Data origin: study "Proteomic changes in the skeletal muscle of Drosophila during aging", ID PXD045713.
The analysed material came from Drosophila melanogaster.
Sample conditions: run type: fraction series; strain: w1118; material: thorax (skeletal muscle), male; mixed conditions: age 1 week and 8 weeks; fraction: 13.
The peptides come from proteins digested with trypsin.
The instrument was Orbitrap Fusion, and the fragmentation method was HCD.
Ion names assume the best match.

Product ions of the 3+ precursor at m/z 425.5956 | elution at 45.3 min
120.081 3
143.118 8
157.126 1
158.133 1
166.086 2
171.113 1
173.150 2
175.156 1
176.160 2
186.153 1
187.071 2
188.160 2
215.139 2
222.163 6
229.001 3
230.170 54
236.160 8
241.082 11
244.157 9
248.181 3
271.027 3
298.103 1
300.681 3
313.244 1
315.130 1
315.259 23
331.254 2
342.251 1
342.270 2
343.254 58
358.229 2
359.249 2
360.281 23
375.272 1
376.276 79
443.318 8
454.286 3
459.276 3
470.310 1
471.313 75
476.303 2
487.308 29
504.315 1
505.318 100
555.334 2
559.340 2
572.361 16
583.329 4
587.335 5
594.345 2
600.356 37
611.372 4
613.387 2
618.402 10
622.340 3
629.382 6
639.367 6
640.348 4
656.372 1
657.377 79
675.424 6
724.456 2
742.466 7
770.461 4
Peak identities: 376.28 y1 +K[+229.1629], 505.32 y2 +E, 618.40 y3 +L, 675.42 y4 +G, 343.25 b1 +[+229.1629]-I, 471.31 b2 +Q, 600.36 b3 +E, 657.38 b4 +G, 770.46 b5 +L, 359.25 y1-NH3, 487.31 y2-H2O, 244.16 y2-H2O++, 454.29 b2-NH3, 583.33 b3-NH3, 639.37 b4-H2O, 640.35 b4-NH3, 315.26 a1, 443.32 a2, 572.36 a3, 629.38 a4, 742.47 a5, 143.12 internal GL-CO, 171.11 internal GL, 187.07 internal EG, 315.13 internal QEG, 230.17 cleaved tag
Candidates, best first: {"[+229.1629]-IQEGLEK[+229.1629]": "confident, 99%"}
Precursor error: +0.2 ppm | Share of listed intensity explained: 84% | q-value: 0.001 | Species: Drosophila melanogaster | Order not shown by the fragments: none